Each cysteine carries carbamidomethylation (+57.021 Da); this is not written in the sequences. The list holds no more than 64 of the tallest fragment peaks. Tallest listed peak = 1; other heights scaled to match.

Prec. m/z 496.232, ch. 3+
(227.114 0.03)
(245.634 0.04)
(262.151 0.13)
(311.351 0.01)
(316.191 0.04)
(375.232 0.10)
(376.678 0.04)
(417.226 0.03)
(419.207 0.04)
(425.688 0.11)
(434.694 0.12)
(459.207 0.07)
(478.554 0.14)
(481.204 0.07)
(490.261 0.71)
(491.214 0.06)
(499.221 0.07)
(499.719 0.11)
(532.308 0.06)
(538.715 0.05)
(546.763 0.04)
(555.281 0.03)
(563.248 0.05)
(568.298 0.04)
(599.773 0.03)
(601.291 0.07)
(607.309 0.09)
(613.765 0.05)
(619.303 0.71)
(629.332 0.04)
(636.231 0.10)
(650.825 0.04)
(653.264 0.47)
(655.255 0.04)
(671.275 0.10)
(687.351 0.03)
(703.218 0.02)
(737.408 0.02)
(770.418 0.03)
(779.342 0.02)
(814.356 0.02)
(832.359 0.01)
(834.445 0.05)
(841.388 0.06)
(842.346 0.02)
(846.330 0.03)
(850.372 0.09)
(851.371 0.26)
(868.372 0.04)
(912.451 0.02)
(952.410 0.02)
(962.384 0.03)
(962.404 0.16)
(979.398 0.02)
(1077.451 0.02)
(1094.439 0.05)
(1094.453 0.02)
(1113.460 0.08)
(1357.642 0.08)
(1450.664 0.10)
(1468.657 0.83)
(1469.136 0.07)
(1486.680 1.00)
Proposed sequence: EAGHGSDK(+86.04)EDISR
Confidence in the match: fairly high, 90%
Other candidates: none found
Mods: hydroxyisobutyrylation on K8 | Molecular formula: C59H95N19O26 | Share of listed intensity explained: 50% | Organism: Mus musculus | Measured neutral mass: 1485.674 Da | Order taken from the database: A2-H4, G5-D7, S12-R13
Peaks accounted for: 262.151 y2 +SR; 375.232 y3 +I; 490.261 y4 +D; 245.634 y4^2+; 619.303 y5 +E; 417.226 y6^2+ +K(+86.04); 546.763 y9^2+ +GSD; 1357.642 y12 +AGH; 868.372 b8; 434.694 b8^2+; 499.221 b9^2+ +E; 601.291 y5-18; 636.231 b7-18; 850.372 b8-18; 425.688 b8-18^2+; 979.398 b9-18; 1094.439 b10-18; 1486.680 precursor; 459.207 internal DK(+86.04)E

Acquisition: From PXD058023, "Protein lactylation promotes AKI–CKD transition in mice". Organism: Mus musculus. Conditions of this sample: material: kidney. The peptides come from proteins digested with trypsin. Acquisition was done on timsTOF Pro. Fragment peaks have been charge-reduced to 1+ wherever their charge could be determined.